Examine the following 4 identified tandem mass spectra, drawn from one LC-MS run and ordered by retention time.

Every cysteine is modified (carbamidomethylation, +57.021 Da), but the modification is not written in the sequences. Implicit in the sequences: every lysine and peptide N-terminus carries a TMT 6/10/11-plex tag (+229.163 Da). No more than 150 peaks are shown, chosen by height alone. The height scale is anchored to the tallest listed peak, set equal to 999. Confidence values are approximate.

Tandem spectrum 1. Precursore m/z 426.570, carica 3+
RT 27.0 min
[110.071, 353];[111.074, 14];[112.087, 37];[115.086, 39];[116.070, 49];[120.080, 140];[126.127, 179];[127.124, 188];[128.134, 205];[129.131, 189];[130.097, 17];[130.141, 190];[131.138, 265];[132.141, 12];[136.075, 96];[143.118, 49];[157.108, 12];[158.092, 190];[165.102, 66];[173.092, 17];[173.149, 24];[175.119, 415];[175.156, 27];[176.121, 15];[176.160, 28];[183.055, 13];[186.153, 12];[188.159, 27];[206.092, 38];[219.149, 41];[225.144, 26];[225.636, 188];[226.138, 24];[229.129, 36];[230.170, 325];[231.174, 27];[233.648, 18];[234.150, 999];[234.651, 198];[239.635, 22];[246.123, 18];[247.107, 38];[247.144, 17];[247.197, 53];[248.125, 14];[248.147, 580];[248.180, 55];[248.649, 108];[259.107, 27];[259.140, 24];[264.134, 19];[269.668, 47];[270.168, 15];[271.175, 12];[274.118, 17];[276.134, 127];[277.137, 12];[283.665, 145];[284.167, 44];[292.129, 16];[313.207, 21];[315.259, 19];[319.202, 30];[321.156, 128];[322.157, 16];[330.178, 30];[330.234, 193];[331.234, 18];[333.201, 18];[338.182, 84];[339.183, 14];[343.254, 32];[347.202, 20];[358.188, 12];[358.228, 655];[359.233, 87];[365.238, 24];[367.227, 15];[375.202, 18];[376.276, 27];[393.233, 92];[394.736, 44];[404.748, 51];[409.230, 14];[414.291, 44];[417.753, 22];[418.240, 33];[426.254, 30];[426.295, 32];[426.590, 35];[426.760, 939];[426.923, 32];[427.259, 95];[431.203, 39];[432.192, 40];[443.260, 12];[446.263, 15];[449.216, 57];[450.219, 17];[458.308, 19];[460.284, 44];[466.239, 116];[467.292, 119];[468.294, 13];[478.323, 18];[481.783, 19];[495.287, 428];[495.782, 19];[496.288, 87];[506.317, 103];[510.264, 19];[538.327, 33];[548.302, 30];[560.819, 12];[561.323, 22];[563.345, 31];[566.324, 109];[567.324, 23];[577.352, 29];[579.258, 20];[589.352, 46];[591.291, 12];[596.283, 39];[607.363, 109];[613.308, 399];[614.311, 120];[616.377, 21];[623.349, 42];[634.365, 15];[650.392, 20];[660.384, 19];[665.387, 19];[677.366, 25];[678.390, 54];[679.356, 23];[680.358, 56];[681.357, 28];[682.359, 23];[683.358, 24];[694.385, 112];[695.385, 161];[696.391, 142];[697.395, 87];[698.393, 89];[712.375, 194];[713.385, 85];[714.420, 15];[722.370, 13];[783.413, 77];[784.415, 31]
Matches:
1) QHAVFQYR | 99%
Identified fragments:
175.119 → y1
338.182 → y2
466.239 → y3
613.308 → y4
712.375 → y5
783.413 → y6
358.228 → b1
495.287 → b2
248.147 → b2^2
566.324 → b3
283.665 → b3^2
665.387 → b4
333.201 → b4^2
157.108 → y1-H2O
158.092 → y1-NH3
321.156 → y2-NH3
449.216 → y3-NH3
596.283 → y4-NH3
239.635 → b2-NH3^2
330.234 → a1
467.292 → a2
538.327 → a3
219.149 → internal VF-CO
247.144 → internal VF
264.134 → internal QY-CO
276.134 → internal FQ
292.129 → internal QY
375.202 → internal VFQ
110.071 → Imm-H
112.087 → Imm-R-NH3
120.080 → Imm-F
136.075 → Imm-Y
230.170 → whole tag
126.127 → tag reporter
127.124 → tag reporter
128.134 → tag reporter
129.131 → tag reporter
130.141 → tag reporter
131.138 → tag reporter
111.074 → Imm-H isotope
132.141 → tag reporter isotope
176.121 → y1 isotope
231.174 → whole tag isotope
248.649 → b2^2 isotope
277.137 → internal FQ isotope
284.167 → b3^2 isotope
322.157 → y2-NH3 isotope
331.234 → a1 isotope
339.183 → y2 isotope
359.233 → b1 isotope
450.219 → y3-NH3 isotope
468.294 → a2 isotope
496.288 → b2 isotope
567.324 → b3 isotope
614.311 → y4 isotope
784.415 → y6 isotope

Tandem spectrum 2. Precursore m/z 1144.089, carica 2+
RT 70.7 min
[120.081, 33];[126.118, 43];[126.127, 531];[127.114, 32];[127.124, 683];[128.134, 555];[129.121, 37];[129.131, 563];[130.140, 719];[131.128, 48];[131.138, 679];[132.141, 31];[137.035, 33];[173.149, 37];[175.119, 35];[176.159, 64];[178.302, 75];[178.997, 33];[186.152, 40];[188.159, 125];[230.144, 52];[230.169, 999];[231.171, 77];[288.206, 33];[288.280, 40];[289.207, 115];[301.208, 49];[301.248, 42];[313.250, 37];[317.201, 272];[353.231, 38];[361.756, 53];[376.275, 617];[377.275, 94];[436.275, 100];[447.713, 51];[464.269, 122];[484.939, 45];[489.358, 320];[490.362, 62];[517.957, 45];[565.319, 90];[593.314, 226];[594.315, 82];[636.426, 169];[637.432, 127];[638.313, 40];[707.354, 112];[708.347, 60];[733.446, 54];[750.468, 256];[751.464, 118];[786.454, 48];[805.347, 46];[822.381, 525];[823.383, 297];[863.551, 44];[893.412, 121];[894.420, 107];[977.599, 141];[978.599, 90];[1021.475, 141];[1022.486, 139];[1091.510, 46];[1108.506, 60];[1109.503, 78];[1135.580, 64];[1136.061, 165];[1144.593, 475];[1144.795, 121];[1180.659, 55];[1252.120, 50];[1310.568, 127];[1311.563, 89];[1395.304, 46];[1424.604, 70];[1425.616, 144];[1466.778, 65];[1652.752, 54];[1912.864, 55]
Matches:
1) SFENDAQSSDNINFLK | 99%
Identified fragments:
376.275 → y1
489.358 → y2
636.426 → y3
750.468 → y4
863.551 → y5
977.599 → y6
317.201 → b1
464.269 → b2
593.314 → b3
707.354 → b4
822.381 → b5
893.412 → b6
1021.475 → b7
1108.506 → b8
1310.568 → b10
1424.604 → b11
733.446 → y4-NH3
805.347 → b5-NH3
289.207 → a1
436.275 → a2
565.319 → a3
120.081 → Imm-F
230.169 → whole tag
126.118 → tag reporter
126.127 → tag reporter
127.124 → tag reporter
128.134 → tag reporter
129.131 → tag reporter
130.140 → tag reporter
131.138 → tag reporter
132.141 → tag reporter isotope
231.171 → whole tag isotope
377.275 → y1 isotope
490.362 → y2 isotope
594.315 → b3 isotope
637.432 → y3 isotope
823.383 → b5 isotope
894.420 → b6 isotope
978.599 → y6 isotope
1022.486 → b7 isotope
1109.503 → b8 isotope
1311.563 → b10 isotope

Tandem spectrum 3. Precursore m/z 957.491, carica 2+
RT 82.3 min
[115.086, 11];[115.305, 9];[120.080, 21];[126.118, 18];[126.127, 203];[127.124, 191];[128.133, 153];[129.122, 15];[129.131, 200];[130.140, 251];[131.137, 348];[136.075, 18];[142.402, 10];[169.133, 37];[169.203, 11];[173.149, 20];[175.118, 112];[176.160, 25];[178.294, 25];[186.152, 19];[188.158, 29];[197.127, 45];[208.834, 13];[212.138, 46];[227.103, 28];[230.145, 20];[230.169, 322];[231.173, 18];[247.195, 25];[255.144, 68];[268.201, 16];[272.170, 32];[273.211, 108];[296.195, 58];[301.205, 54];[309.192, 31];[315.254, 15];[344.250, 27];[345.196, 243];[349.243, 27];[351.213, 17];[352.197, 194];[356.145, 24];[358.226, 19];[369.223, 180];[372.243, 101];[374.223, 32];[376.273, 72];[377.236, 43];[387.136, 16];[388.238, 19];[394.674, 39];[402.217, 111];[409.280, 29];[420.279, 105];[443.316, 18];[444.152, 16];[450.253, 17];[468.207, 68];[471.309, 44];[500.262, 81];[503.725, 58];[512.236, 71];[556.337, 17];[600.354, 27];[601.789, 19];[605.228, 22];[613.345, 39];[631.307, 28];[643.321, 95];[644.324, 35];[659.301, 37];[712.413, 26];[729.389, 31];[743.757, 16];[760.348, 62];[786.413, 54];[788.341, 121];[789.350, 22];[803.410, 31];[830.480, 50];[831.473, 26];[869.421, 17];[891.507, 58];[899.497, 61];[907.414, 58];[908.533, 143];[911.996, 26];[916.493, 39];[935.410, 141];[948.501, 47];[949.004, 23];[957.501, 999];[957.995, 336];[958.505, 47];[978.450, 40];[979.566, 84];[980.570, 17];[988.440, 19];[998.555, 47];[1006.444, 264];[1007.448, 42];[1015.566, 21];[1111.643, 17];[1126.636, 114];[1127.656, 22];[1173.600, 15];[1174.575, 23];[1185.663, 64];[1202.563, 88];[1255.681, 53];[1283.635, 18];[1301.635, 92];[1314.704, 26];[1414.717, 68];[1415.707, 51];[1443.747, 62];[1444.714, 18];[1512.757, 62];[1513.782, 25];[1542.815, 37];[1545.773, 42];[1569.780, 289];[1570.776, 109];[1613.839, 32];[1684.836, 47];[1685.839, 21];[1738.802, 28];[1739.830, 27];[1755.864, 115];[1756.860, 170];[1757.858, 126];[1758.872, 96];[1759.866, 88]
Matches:
1) DGPCEFAPVVLMPPR | 99%
Identified fragments:
175.118 → y1
272.170 → y2
369.223 → y3
500.262 → y4
613.345 → y5
712.413 → y6
908.533 → y8
979.566 → y9
1126.636 → y10
1255.681 → y11
1512.757 → y13
1569.780 → y14
345.196 → b1
402.217 → b2
659.301 → b4
788.341 → b5
935.410 → b6
1006.444 → b7
1202.563 → b9
1301.635 → b10
1414.717 → b11
255.144 → y2-NH3
351.213 → y3-H2O
352.197 → y3-NH3
891.507 → y8-NH3
988.440 → b7-H2O
374.223 → a2
631.307 → a4
760.348 → a5
907.414 → a6
978.450 → a7
1174.575 → a9
169.133 → internal PV-CO
197.127 → internal PV
296.195 → internal PVV
409.280 → internal PVVL
444.152 → internal GPCE
120.080 → Imm-F
230.169 → whole tag
126.118 → tag reporter
126.127 → tag reporter
127.124 → tag reporter
128.133 → tag reporter
129.131 → tag reporter
130.140 → tag reporter
131.137 → tag reporter
231.173 → whole tag isotope
789.350 → b5 isotope
980.570 → y9 isotope
1007.448 → b7 isotope
1570.776 → y14 isotope

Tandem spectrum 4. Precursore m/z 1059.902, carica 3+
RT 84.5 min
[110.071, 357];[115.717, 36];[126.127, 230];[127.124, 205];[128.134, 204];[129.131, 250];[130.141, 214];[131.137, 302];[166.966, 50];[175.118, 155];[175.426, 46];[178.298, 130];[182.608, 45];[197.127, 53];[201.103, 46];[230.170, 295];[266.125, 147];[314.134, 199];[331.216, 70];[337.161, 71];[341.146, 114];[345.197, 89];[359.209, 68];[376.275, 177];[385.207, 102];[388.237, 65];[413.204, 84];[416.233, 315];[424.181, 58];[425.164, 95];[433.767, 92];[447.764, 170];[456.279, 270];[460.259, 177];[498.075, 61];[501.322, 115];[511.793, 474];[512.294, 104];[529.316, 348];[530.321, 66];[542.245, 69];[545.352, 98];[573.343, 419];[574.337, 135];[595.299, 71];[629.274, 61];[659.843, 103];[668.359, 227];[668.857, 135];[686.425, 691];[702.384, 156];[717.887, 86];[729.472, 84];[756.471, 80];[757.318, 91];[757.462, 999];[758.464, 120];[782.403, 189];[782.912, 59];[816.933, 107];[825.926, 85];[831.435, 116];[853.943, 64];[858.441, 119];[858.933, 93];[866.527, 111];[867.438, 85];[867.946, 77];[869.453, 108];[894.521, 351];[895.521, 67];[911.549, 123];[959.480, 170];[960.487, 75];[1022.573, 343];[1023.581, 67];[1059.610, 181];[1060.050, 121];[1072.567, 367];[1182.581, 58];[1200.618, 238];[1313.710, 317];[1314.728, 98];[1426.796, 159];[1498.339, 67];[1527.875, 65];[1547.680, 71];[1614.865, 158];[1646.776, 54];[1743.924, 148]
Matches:
1) ETIIAHQPTDVESTLLQLQEQNTAIR | 99%
Identified fragments:
175.118 → y1
574.337 → y5
702.384 → y6
831.435 → y7
959.480 → y8
1072.567 → y9
1200.618 → y10
1313.710 → y11
1426.796 → y12
1614.865 → y14
1743.924 → y15
359.209 → b1
460.259 → b2
573.343 → b3
686.425 → b4
757.462 → b5
894.521 → b6
447.764 → b6^2
1022.573 → b7
511.793 → b7^2
668.359 → b10^2
717.887 → b11^2
782.403 → b12^2
825.926 → b13^2
659.843 → b10-NH3^2
816.933 → b13-H2O^2
867.438 → b14-H2O^2
331.216 → a1
545.352 → a3
729.472 → a5
866.527 → a6
266.125 → internal HQ
314.134 → internal PTD
337.161 → internal AHQ
413.204 → internal PTDV
456.279 → internal TLLQ
542.245 → internal PTDVE
629.274 → internal PTDVES
110.071 → Imm-H
230.170 → whole tag
126.127 → tag reporter
127.124 → tag reporter
128.134 → tag reporter
129.131 → tag reporter
130.141 → tag reporter
131.137 → tag reporter
512.294 → b7^2 isotope
668.857 → b10^2 isotope
758.464 → b5 isotope
782.912 → b12^2 isotope
867.946 → b14-H2O^2 isotope
895.521 → b6 isotope
960.487 → y8 isotope
1023.581 → b7 isotope

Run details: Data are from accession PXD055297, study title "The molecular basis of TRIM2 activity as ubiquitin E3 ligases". The study covers Homo sapiens and Mus musculus. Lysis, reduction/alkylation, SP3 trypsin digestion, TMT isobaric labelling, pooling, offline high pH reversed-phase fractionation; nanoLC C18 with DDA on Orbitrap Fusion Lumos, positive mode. Recorded for this sample: method: TMT isobaric labelling, high pH reversed-phase fractionation, nanoLC-MS/MS DDA; fraction: fraction 11. Proteolytic enzyme: trypsin. Fragmentation method: HCD.